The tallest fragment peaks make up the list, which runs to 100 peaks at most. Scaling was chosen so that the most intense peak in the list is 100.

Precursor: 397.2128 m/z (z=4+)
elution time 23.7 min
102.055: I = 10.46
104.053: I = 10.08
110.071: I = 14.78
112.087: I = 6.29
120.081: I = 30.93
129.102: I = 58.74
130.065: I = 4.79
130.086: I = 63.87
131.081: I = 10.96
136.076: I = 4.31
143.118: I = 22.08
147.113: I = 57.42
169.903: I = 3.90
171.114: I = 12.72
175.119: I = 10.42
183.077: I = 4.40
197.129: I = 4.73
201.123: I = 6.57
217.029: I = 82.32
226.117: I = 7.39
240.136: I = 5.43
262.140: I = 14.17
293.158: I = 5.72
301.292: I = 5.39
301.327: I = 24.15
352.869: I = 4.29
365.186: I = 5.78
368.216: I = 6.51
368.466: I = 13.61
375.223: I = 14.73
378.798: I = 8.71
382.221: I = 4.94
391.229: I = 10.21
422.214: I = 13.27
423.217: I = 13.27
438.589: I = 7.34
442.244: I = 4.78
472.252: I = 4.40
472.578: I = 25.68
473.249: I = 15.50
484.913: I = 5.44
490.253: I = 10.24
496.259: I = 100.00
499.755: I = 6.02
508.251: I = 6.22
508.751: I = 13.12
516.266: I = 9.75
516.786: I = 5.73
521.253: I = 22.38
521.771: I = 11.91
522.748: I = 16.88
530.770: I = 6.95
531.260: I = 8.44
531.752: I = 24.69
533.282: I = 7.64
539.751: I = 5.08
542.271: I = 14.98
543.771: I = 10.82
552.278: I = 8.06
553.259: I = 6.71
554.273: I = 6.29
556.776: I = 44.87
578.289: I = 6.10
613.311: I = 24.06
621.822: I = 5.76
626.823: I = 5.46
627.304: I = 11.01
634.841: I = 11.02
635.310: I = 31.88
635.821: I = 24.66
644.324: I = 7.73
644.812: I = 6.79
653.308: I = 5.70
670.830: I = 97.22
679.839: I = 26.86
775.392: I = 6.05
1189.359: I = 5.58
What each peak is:
147.113: y1
262.140: y2
375.223: y3
490.253: y4
775.392: y6
530.770: y9(2+)
644.324: y11(2+)
472.578: y12(3+)
496.259: y13(3+)
171.114: b2
442.244: b12(3+)
129.102: y1-18
130.086: y1-17
521.771: y9-18(2+)
635.821: y11-17(2+)
143.118: a2
102.055: imm. E
112.087: imm. R-17
Ranked matches:
#1 VAQRAGEVERDLDK [confident, 99%]
Mass error: +0.1 ppm | Bond coverage: 9 of 13 | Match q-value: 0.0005 | Source protein: Plectin (Plec, Q9QXS1) | Protein positions: 579-592 | Neutral mass: 1584.822 Da

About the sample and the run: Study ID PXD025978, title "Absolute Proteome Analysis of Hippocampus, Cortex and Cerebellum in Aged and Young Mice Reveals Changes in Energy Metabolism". Origin (species): Mus musculus. The sample: strain: C57BL/10J; extract: SDS lysate, MED FASP LysC and trypsin digest. Proteolysis: trypsin. MS2 spectra: HCD, acquired on Q Exactive HF.